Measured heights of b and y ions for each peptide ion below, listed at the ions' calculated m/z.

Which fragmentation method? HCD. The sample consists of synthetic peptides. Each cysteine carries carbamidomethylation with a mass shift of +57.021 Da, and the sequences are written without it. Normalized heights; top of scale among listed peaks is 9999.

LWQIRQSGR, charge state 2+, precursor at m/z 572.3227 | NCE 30
175.119 6816 (y1)
232.140 2116 (y2)
300.171 9999 (b2)
319.172 2038 (y3)
358.712 704 (y6^2+)
422.741 2252 (y7^2+)
428.229 5605 (b3)
447.231 4875 (y4)
515.781 4948 (y8^2+)
697.414 2451 (b5)
825.473 735 (b6)
844.475 882 (y7)
912.505 835 (b7)
969.526 3569 (b8)

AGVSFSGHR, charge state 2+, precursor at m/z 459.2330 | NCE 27
129.066 757 (b2)
175.119 1178 (y1)
228.134 1506 (b3)
302.154 594 (y5^2+)
312.178 292 (y2)
315.166 925 (b4)
345.670 2768 (y6^2+)
369.199 1266 (y3)
395.204 1711 (y7^2+)
423.714 1958 (y8^2+)
456.231 4013 (y4)
603.300 3921 (y5)
690.332 9999 (y6)
743.347 132 (b8)
789.400 576 (y7)
846.422 413 (y8)

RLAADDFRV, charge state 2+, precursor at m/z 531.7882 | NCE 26
118.086 80 (y1)
421.256 8900 (y3)
473.249 792 (b8^2+)
527.294 1229 (b5)
536.283 1088 (y4)
642.321 9999 (b6)
789.389 259 (b7)
793.384 192 (y7)
906.468 378 (y8)

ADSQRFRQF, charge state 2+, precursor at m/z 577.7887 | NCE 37
166.086 865 (y1)
187.071 1560 (b2)
274.103 265 (b3)
294.145 189 (y2)
377.211 193 (y5^2+)
431.220 1940 (b7^2+)
441.241 202 (y6^2+)
450.246 998 (y3)
484.757 9999 (y7^2+)
495.249 408 (b8^2+)
542.270 334 (y8^2+)
558.263 595 (b5)
597.314 1980 (y4)
705.331 205 (b6)
861.433 163 (b7)

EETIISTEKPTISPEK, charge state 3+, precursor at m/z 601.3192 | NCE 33
147.113 4030 (y1)
187.108 718 (y3^2+)
259.092 1681 (b2)
360.140 594 (b3)
373.208 4082 (y3)
460.240 2497 (y4)
565.309 1600 (y10^2+)
573.324 930 (y5)
608.825 9438 (y11^2+)
665.367 9999 (y12^2+)
674.372 752 (y6)
721.909 1439 (y13^2+)
771.425 8129 (y7)
772.432 4397 (y14^2+)
899.520 1236 (y8)
1028.562 907 (y9)
1129.610 817 (y10)
1216.642 924 (y11)

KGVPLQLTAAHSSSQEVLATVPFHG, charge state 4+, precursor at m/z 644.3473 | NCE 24
213.098 1033 (y2)
229.113 245 (y4^2+)
364.690 221 (y7^2+)
421.232 399 (y8^2+)
457.219 5234 (y4)
545.621 1379 (b16^3+)
556.278 1479 (y16^3+)
556.288 1479 (y5)
578.644 1420 (b17^3+)
616.339 722 (b18^3+)
645.862 329 (b13^2+)
657.336 3374 (y6)
673.701 536 (b20^3+)
689.378 585 (b14^2+)
728.373 4277 (y7)
753.407 1980 (b15^2+)
764.066 241 (y22^3+)
817.928 9999 (b16^2+)
841.457 2180 (y8)
867.463 8515 (b17^2+)
924.005 1842 (b18^2+)
959.523 825 (b19^2+)

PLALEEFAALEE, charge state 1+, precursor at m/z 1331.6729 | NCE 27
211.144 1083 (b2)
277.103 141 (y2)
282.181 4304 (b3)
390.187 207 (y3)
395.265 3645 (b4)
461.224 337 (y4)
524.308 5693 (b5)
653.350 7533 (b6)
800.419 5644 (b7)
808.372 203 (y7)
871.456 7460 (b8)
937.415 76 (y8)
942.493 9999 (b9)
1050.499 62 (y9)
1055.577 2956 (b10)
1121.536 44 (y10)
1184.620 1518 (b11)

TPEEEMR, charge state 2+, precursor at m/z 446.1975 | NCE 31
175.119 959 (y1)
199.108 1382 (b2)
306.159 520 (y2)
395.674 9999 (y6^2+)
435.202 1048 (y3)
564.245 2920 (y4)
693.287 4787 (y5)
790.340 1654 (y6)

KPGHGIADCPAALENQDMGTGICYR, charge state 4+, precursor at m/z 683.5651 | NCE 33
175.119 1540 (y1)
226.155 796 (b2)
249.610 176 (y3^2+)
283.176 213 (b3)
295.674 276 (b6^2+)
306.152 313 (y4^2+)
331.193 426 (b7^2+)
334.663 188 (y5^2+)
338.182 1393 (y2)
345.168 126 (b10^3+)
368.847 404 (b11^3+)
385.187 622 (y6^2+)
388.706 1206 (b8^2+)
392.526 337 (b12^3+)
420.235 498 (b4)
430.220 74 (b13^3+)
468.721 4633 (b9^2+)
473.235 156 (b14^3+)
477.257 197 (b5)
498.213 5810 (y3)
511.249 252 (b15^3+)
517.248 2474 (b10^2+)
552.766 6611 (b11^2+)
553.935 196 (b16^3+)
588.285 9960 (b12^2+)
590.341 759 (b6)
592.277 226 (b17^3+)
611.297 2015 (y4)
644.827 3535 (b13^2+)
661.378 685 (b7)
668.318 7704 (y5)
709.348 2314 (b14^2+)
766.370 809 (b15^2+)
769.366 2820 (y6)
776.405 2306 (b8)
826.388 9999 (y7)
830.399 460 (b16^2+)
887.912 1317 (b17^2+)
936.436 3047 (b9)
953.433 257 (b18^2+)
957.428 2973 (y8)
1072.455 2129 (y9)
1104.526 688 (b11)
1175.563 1219 (b12)
1200.514 241 (y10)
1288.647 525 (b13)
1314.557 212 (y11)
1417.689 366 (b14)

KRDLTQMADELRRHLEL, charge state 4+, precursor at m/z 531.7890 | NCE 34
132.102 1161 (y1)
200.619 415 (b3^2+)
257.161 362 (b4^2+)
307.685 850 (b5^2+)
371.714 831 (b6^2+)
394.219 47 (y9^3+)
400.230 1269 (b3)
412.248 485 (y6^2+)
437.234 337 (b7^2+)
461.578 147 (y11^3+)
468.791 3435 (y7^2+)
472.753 141 (b8^2+)
504.265 364 (y12^3+)
513.314 698 (b4)
530.266 678 (b9^2+)
533.312 3208 (y8^2+)
590.825 2220 (y9^2+)
594.788 332 (b10^2+)
614.362 622 (b5)
626.344 8983 (y10^2+)
666.018 359 (y16^3+)
667.389 148 (y5)
691.864 9999 (y11^2+)
742.421 663 (b6)
755.893 3369 (y12^2+)
806.417 530 (y13^2+)
807.431 263 (b13^2+)

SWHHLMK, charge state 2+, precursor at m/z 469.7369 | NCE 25
147.113 3869 (y1)
274.119 3342 (b2)
278.153 2259 (y2)
331.164 548 (b5^2+)
333.181 5175 (y5^2+)
391.237 1142 (y3)
396.684 467 (b6^2+)
411.178 2617 (b3)
426.221 2186 (y6^2+)
528.296 4641 (y4)
548.236 1926 (b4)
661.320 3569 (b5)
665.355 9999 (y5)
792.361 3186 (b6)
851.435 126 (y6)